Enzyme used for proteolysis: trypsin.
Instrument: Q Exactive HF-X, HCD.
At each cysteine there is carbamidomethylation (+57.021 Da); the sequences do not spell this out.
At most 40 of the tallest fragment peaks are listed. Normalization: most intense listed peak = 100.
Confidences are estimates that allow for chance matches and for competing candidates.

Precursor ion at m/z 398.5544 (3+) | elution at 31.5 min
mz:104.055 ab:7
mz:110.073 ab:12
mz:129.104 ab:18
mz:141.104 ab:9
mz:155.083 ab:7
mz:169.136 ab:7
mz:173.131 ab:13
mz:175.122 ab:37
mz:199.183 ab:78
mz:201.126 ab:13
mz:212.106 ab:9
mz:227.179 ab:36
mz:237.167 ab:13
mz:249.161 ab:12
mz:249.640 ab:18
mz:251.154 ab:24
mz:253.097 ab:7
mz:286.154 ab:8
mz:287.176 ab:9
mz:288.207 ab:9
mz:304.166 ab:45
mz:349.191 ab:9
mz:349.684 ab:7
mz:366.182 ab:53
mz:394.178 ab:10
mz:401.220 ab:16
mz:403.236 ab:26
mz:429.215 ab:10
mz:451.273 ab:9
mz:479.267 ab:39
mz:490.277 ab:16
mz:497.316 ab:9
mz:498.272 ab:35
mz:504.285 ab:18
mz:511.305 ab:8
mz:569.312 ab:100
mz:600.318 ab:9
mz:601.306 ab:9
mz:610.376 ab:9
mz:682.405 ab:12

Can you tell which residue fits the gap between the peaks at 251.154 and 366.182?
A gap of 115.028 fits aspartate (D), residue mass 115.027.

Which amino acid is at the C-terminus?
Arginine, i.e. R.

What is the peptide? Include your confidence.
* LHDIPNTVER (very high)

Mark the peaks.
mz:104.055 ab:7 n/a
mz:110.073 ab:12 imm. H
mz:129.104 ab:18 n/a
mz:141.104 ab:9 n/a
mz:155.083 ab:7 n/a
mz:169.136 ab:7 n/a
mz:173.131 ab:13 n/a
mz:175.122 ab:37 y(1)
mz:199.183 ab:78 n/a
mz:201.126 ab:13 n/a
mz:212.106 ab:9 n/a
mz:227.179 ab:36 n/a
mz:237.167 ab:13 n/a
mz:249.161 ab:12 n/a
mz:249.640 ab:18 n/a
mz:251.154 ab:24 b(2)
mz:253.097 ab:7 n/a
mz:286.154 ab:8 y(2)-H2O
mz:287.176 ab:9 n/a
mz:288.207 ab:9 n/a
mz:304.166 ab:45 y(2)
mz:349.191 ab:9 y(6)-H2O²⁺
mz:349.684 ab:7 y(6)-NH3²⁺
mz:366.182 ab:53 b(3)
mz:394.178 ab:10 n/a
mz:401.220 ab:16 n/a
mz:403.236 ab:26 y(3)
mz:429.215 ab:10 n/a
mz:451.273 ab:9 a(4)
mz:479.267 ab:39 b(4)
mz:490.277 ab:16 n/a
mz:497.316 ab:9 n/a
mz:498.272 ab:35 n/a
mz:504.285 ab:18 y(4)
mz:511.305 ab:8 n/a
mz:569.312 ab:100 n/a
mz:600.318 ab:9 y(5)-H2O
mz:601.306 ab:9 y(5)-NH3
mz:610.376 ab:9 n/a
mz:682.405 ab:12 n/a

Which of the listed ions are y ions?
y1, y2, y3 and y4.

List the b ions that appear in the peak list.
b2, b3 and b4.

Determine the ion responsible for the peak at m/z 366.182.
Ion b(3) is the peak at m/z 366.182: the first 3 residues (LHD), charge 1+.